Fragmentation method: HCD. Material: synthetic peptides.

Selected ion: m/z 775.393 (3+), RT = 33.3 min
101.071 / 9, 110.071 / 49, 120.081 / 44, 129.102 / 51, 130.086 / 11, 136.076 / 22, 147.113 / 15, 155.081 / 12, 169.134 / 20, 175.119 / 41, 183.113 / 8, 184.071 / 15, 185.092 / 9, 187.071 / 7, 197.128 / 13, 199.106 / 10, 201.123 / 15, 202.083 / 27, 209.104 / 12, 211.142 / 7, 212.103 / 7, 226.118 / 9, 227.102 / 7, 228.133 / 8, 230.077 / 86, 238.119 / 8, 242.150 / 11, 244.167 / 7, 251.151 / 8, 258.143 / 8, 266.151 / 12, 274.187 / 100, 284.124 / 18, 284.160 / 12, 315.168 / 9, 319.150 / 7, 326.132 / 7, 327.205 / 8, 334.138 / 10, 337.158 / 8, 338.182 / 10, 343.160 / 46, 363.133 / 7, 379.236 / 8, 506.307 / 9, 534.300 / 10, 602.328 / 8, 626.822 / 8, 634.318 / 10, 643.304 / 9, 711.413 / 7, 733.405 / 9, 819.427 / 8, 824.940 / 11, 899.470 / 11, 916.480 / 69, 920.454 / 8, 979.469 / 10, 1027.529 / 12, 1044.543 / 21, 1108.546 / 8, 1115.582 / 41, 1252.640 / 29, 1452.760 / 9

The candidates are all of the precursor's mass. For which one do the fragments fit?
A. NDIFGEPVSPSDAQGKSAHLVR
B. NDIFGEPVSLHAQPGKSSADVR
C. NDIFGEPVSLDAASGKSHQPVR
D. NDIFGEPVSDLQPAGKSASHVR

B, namely NDIFGEPVSLHAQPGKSSADVR. Per candidate, the matched b and y ions number 6 for A, 13 for B, 8 for C and 6 for D.

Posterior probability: 99%
Identified fragments: 101.071 -> imm(Q), 110.071 -> imm(H), 120.081 -> imm(F), 155.081 -> internal-PG, 169.134 -> internal-PV-CO, 175.119 -> y1, 183.113 -> internal-SL-H2O, 187.071 -> internal-GE, 197.128 -> internal-PV, 199.106 -> internal-EP-CO, 201.123 -> internal-SL, 202.083 -> a2, 209.104 -> internal-HA, 226.118 -> internal-QP, 227.102 -> internal-EP, 230.077 -> b2, 251.151 -> internal-LH, 266.151 -> internal-PVS-H2O, 274.187 -> y2, 284.124 -> internal-GEP, 284.160 -> internal-PVS, 315.168 -> a3, 326.132 -> b3-NH3, 334.138 -> internal-FGE, 338.182 -> internal-SLH, 343.160 -> b3, 534.300 -> internal-PVSLH, 626.822 -> y12++, 634.318 -> y6, 819.427 -> y8, 824.940 -> y16++, 916.480 -> y9, 1044.543 -> y10, 1115.582 -> y11, 1252.640 -> y12, 1452.760 -> y14